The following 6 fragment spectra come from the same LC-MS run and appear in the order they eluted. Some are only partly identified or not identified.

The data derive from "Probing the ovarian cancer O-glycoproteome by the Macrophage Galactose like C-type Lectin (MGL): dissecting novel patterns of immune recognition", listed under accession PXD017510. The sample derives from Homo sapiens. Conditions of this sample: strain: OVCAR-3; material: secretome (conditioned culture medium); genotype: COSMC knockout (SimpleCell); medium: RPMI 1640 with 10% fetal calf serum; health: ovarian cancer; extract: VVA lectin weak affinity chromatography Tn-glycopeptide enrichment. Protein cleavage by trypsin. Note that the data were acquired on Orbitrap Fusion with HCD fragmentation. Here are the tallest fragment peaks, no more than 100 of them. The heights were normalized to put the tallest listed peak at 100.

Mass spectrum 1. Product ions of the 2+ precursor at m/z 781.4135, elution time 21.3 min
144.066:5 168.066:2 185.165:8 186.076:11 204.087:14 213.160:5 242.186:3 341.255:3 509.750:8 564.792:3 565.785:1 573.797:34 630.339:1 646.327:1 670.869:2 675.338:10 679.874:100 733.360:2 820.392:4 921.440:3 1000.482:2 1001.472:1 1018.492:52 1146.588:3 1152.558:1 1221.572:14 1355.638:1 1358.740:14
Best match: unknown
Measured neutral mass: 1560.812 Da

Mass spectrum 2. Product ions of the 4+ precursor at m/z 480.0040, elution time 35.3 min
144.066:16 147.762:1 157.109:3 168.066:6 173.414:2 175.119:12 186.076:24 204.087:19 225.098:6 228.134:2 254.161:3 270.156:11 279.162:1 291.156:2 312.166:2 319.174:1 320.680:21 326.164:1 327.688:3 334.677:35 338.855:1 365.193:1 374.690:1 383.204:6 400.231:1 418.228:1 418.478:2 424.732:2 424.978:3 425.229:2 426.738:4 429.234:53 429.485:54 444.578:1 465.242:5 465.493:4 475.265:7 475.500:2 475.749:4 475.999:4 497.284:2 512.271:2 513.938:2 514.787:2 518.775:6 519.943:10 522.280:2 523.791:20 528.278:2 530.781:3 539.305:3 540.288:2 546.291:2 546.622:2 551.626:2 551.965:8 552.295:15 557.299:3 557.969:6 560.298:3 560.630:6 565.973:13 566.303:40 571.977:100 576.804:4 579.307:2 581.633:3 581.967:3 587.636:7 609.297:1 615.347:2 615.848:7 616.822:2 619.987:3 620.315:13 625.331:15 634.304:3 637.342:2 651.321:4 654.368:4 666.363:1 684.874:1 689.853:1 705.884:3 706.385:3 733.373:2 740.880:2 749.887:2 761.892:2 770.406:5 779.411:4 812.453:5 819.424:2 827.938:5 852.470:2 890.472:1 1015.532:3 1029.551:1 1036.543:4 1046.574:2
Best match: RPEREPPPT[HexNAc]PPRER
Probability correct: 0.50
Not ruled out: anything else 0.50
Measured neutral mass: 1915.987 Da
Ions assigned:
mz,ion
157.109,y1-18
175.119,y1
254.161,b2
270.156,b4(2+)
279.162,y4(2+)
319.174,y5-17(2+)
326.164,b5-17(2+)
327.688,y5(2+)
334.677,b5(2+)
365.193,b3-18
374.690,b6-17(2+)
383.204,b3
475.500,prec-18(4+)
475.749,prec-17(4+)
475.999,prec-17(4+)+i
512.271,y11(3+)
522.280,b4-17
528.278,y7(2+)
539.305,b4
540.288,y4-17
576.804,y8(2+)
581.633,b13(3+)
581.967,b13(3+)+i
587.636,y13(3+)
616.822,y9-17(2+)
625.331,y9(2+)
637.342,y5-17
651.321,b5-17
654.368,y5
689.853,y10(2+)

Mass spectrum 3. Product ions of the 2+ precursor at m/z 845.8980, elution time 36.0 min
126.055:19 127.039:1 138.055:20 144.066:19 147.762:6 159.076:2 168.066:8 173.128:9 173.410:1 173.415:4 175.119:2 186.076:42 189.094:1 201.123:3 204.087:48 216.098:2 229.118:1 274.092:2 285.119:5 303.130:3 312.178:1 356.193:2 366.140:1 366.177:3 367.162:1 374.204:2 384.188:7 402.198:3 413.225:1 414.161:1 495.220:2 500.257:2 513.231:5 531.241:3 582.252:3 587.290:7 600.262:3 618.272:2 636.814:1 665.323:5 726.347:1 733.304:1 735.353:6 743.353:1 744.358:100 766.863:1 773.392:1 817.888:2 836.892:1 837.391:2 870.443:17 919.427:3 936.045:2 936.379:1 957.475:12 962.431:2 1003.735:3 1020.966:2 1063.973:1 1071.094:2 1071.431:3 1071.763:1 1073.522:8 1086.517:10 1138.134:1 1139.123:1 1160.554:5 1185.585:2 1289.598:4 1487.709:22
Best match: SAGSVESPS[HexNAc]VSSTHR
Probability correct: 0.50
Not ruled out: SAGSVES[HexNAc]PSVSSTHR 0.20; anything else 0.30
Too few site-determining ions to place the modification firmly.
Measured neutral mass: 1689.781 Da
Ions assigned, taking the likeliest candidate:
mz,ion
159.076,b2
175.119,y1
216.098,b3
285.119,b4-18
303.130,b4
312.178,y2
374.204,a5
384.188,b5-18
402.198,b5
413.225,y3
500.257,y4
513.231,b6-18
531.241,b6
587.290,y5
600.262,b7-18
618.272,b7
766.863,y13(2+)
836.892,prec-18(2+)
837.391,prec-17(2+)
1073.522,y8
1160.554,y9
1289.598,y10

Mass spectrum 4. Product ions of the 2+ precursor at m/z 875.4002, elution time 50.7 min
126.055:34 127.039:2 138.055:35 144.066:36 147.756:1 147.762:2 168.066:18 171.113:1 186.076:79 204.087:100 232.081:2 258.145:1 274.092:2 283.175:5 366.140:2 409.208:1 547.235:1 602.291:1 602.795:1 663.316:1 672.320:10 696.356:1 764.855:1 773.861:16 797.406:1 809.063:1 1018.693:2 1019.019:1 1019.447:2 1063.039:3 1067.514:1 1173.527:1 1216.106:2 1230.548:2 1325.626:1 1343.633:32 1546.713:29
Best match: IGSS[HexNAc]S[HexNAc]DTSTVFDK
Probability correct: 0.30
Not ruled out: anything else 0.70
Measured neutral mass: 1748.786 Da
Ions assigned:
mz,ion
171.113,b2
258.145,b3
409.208,y3
696.356,y6
797.406,y7

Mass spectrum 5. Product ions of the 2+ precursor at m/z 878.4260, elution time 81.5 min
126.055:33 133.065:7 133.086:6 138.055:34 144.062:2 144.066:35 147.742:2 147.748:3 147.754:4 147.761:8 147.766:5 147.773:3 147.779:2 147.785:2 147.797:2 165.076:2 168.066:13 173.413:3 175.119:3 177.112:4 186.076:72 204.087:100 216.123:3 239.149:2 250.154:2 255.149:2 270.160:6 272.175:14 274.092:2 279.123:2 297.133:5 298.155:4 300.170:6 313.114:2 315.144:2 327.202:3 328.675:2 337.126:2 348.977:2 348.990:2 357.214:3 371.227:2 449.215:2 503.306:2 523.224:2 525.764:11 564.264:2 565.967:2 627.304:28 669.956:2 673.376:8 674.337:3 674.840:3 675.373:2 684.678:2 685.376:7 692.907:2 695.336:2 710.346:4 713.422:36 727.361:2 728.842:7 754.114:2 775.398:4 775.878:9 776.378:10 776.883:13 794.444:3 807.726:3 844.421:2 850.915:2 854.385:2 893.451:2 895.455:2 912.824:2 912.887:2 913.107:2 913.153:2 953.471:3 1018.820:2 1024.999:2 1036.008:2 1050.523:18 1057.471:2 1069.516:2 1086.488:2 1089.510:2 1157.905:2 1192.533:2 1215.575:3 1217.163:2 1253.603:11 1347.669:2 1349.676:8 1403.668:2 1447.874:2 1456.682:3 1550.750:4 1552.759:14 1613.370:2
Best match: unassigned
Measured neutral mass: 1754.837 Da

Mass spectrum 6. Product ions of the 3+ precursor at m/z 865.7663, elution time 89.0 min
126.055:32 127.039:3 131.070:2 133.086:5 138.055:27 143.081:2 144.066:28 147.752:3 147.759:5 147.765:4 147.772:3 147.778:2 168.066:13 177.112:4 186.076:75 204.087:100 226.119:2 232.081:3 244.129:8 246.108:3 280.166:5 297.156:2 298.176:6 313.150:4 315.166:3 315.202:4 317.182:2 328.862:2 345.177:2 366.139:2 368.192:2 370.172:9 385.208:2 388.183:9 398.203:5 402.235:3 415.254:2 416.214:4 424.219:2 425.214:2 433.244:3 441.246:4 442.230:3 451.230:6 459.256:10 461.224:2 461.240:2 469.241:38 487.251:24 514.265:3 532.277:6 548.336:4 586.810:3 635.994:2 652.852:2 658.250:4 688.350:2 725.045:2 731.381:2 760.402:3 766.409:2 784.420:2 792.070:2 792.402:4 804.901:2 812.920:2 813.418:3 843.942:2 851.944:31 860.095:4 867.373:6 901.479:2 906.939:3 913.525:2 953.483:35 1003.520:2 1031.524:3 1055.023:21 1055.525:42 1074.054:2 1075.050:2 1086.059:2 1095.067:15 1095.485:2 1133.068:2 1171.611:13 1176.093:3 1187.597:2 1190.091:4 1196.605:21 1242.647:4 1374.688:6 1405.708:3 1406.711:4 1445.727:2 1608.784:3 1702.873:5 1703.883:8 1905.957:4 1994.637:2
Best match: AATSGVPS[HexNAc]IYAPST[HexNAc]YAHLSPAK
Probability correct: 0.50
Not ruled out: AATSGVPS[HexNAc]IYAPS[HexNAc]TYAHLSPAK 0.35; anything else 0.15
Too few site-determining ions to place the modification firmly.
Protein's organism: Homo sapiens; Measured neutral mass: 2594.277 Da
Ions assigned, taking the likeliest candidate:
mz,ion
143.081,b2
226.119,b3-18
244.129,b3
246.108,int TSG
298.176,y3-17
313.150,b4-18
315.202,y3
345.177,int TSGV
370.172,b5-18
385.208,y4-17
388.183,b5
402.235,y4
459.256,a6
469.241,b6-18
487.251,b6
804.901,y13(2+)
860.095,prec-17(3+)
1055.023,y16(2+)
1055.525,y16(2+)+i
1133.068,y18(2+)
1374.688,y11
1445.727,y12
1608.784,y13